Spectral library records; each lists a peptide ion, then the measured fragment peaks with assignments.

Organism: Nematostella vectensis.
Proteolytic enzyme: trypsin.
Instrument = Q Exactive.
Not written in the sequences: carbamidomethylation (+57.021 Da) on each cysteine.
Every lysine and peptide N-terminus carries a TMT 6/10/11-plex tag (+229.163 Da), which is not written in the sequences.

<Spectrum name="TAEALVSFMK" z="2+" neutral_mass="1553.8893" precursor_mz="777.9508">
<peak_mz>110.071 120.080 136.075 171.112 175.118 176.159 186.111 188.158 214.106 230.169 248.179 258.107 285.143 303.221 331.216 376.274 384.211 402.253 507.314 531.295 569.285 602.331 654.382 687.421 715.416 741.412 755.936 768.943 801.396 814.483 840.480 883.503 901.516 953.565 1024.601 1030.572 1153.649 1224.679 1325.725 1396.765</peak_mz>
<rel>112 121 85 63 77 201 94 89 337 999 72 102 443 77 177 503 70 134 232 289 89 350 147 70 434 330 68 113 108 268 167 79 143 112 138 98 71 120 77 248</rel>
<annotation>"" "immonium F" "" "" "" "" "" "" "" "intact tag" "" "" "" "a1" "b1" "y1" "" "b2" "y2" "b3" "" "b4" "y3" "a5" "b5" "y4" "" "prec-18(2+)" "" "b6" "y5" "b7-18" "b7" "y6" "y7" "b8-18" "y8" "y9" "" ""</annotation>
</Spectrum>
Posterior probability: 99%

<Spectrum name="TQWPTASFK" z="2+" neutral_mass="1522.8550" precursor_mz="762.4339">
<peak_mz>110.072 120.081 133.043 136.075 140.047 158.136 159.091 175.118 176.159 188.159 230.170 248.180 287.191 301.206 303.223 331.217 376.275 431.280 441.266 451.235 459.275 523.344 610.375 617.359 645.354 681.411 708.866 714.433 719.358 722.381 730.453 832.443 843.448 879.512 901.460 914.484 919.471 1065.587 1294.691 1365.729</peak_mz>
<rel>296 75 46 98 41 79 65 96 175 114 999 113 54 51 63 191 325 57 69 56 376 87 129 206 216 56 83 77 99 43 133 95 49 487 61 52 72 117 53 151</rel>
<annotation>"" "immonium F" "" "" "" "" "immonium W" "" "" "" "intact tag" "" "" "" "a1" "b1" "y1" "a2" "b2-18" "" "b2" "y2" "y3" "a3" "b3" "y4" "" "" "" "" "" "" "b5" "y6" "" "b6" "" "y7" "" ""</annotation>
</Spectrum>
Posterior probability: 99%